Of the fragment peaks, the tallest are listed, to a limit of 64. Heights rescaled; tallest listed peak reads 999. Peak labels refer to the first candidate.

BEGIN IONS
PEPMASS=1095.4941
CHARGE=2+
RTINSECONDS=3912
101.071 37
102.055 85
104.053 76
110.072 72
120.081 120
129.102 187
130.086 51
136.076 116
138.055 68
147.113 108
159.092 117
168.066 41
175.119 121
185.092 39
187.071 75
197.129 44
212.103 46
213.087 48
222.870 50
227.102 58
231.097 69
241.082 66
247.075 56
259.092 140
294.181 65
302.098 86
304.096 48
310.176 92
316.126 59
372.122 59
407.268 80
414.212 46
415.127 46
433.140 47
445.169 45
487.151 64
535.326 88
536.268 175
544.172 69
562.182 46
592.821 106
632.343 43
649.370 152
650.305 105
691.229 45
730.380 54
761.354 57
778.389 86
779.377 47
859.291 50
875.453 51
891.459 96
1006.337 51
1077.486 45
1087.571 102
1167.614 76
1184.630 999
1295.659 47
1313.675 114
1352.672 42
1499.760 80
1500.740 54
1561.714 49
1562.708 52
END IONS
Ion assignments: y1 at 147.113 | y2 at 310.176 | y4 at 536.268 | y5 at 650.305 | y6 at 778.389 | y7 at 891.459 | y9 at 1087.571 | y10 at 1184.630 | y10^2 at 592.821 | y11 at 1313.675 | y12 at 1499.760 | b2 at 259.092 | b5 at 562.182 | b6 at 691.229 | b8 at 1006.337 | y1-H2O at 129.102 | y1-NH3 at 130.086 | y6-NH3 at 761.354 | y10-NH3 at 1167.614 | y11-H2O at 1295.659 | b2-H2O at 241.082 | b3-H2O at 372.122 | b4-H2O at 487.151 | b5-H2O at 544.172 | b7-H2O at 859.291 | a1 at 102.055 | a2 at 231.097 | internal GE at 187.071 | internal PV at 197.129 | internal NP at 212.103 | internal EP at 227.102 | internal MD at 247.075 | internal PPV at 294.181 | internal DGE at 302.098 | internal MDG at 304.096 | internal PPVI at 407.268 | internal EMDG at 433.140 | internal EWE at 445.169 | internal PPVIQ at 535.326 | internal PPVIQN at 649.370 | imm Q at 101.071 | imm M at 104.053 | imm Y at 136.076 | imm W at 159.092
Match: EEMDGEWEPPVIQNPEYK (99%)
Elemental formula: C97H140N22O34S
Error: +5.2 ppm
Explained intensity: 80%
Taxon: Homo sapiens

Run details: Taxonomy: Homo sapiens. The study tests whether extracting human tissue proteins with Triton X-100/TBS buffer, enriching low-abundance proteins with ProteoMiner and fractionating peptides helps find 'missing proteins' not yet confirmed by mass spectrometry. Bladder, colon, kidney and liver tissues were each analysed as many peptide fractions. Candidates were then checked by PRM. Sample details: material: liver tissue; method: LC-MS/MS, Q Exactive HF. Fragmentation technique: HCD.